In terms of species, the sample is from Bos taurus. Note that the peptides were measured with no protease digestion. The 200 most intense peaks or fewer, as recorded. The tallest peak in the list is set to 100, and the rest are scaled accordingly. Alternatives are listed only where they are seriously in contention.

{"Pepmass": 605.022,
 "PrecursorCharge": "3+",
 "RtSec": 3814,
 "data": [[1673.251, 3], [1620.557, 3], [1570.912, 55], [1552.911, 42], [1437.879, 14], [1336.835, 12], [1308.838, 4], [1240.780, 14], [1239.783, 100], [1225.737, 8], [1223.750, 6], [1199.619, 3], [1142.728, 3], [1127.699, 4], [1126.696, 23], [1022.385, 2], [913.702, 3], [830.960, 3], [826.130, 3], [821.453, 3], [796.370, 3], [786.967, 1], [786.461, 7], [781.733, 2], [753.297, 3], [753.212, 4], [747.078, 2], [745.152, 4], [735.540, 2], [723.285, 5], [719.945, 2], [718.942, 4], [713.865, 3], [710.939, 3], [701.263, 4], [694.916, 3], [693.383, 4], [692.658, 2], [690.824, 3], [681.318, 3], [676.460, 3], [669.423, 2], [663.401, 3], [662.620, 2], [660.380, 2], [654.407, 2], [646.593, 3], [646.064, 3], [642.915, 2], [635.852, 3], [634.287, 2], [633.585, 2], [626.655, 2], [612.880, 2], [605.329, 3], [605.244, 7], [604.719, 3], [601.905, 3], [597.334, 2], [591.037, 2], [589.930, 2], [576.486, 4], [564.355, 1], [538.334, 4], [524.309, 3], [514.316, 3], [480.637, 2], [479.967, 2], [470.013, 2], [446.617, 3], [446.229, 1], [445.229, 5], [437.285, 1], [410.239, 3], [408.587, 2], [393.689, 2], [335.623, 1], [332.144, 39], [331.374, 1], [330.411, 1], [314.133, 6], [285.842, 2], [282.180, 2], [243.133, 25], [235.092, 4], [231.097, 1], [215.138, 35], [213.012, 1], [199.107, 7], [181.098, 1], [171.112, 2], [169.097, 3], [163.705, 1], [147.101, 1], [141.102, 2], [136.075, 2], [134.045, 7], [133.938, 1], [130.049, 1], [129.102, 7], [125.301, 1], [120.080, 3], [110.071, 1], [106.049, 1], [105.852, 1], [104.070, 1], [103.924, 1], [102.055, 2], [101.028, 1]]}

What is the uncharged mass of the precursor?
The expression (m/z − 1.00728) × 3 evaluates to 1812.044 Da.

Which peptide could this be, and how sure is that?
PAIQKFTKIVIPTDLE
Confidence: almost certain
Competing matches: none

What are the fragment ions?
102.055 imm(E), 120.080 imm(F), 130.049 y1-H2O, 141.102 a2, 169.097 b2, 171.112 int(PT-CO), 181.098 int(PT-H2O), 199.107 int(PT), 243.133 y2-H2O, 282.180 b3, 314.133 int(PTD), 410.239 b4, 514.316 b9²⁺, 538.334 b5, 710.939 b13-NH3²⁺, 1126.696 b10, 1127.699 b10 isotope, 1239.783 b11, 1240.780 b11 isotope, 1308.838 a12, 1336.835 b12, 1437.879 b13, 1552.911 b14

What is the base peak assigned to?
It is b11 at m/z 1239.783: the first 11 residues (PAIQKFTKIVI), charge 1+.

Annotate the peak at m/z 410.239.
It is b4 at m/z 410.239: the first 4 residues (PAIQ), charge 1+.